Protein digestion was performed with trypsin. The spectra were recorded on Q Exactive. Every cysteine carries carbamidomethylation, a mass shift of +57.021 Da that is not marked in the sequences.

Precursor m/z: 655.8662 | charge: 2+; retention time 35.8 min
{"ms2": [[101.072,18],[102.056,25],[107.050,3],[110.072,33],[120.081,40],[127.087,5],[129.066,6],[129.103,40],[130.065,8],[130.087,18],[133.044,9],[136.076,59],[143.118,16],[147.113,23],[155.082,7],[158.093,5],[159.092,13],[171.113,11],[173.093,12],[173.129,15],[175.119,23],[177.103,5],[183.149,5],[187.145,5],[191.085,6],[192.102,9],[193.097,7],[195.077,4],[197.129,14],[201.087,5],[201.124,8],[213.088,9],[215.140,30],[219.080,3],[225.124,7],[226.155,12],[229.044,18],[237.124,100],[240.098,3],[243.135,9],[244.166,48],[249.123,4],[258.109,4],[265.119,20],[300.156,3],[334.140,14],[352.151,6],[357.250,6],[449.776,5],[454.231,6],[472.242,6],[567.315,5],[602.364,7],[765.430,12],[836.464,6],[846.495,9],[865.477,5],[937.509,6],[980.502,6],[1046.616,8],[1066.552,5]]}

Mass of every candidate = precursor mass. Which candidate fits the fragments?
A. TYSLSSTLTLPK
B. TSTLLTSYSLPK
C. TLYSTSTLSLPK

The answer is A. Matching the b and y ions to the spectrum gives 7 for A, 3 for B and 5 for C.

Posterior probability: 99%
Explained peaks: y1-H2O (129.10) | y1-NH3 (130.09) | Y immonium (136.08) | y1 (147.11) | y2-H2O (226.16) | a2 (237.12) | y2 (244.17) | b2 (265.12) | b3-H2O (334.14) | b3 (352.15) | y3 (357.25) | y8 (846.50) | y10 (1046.62)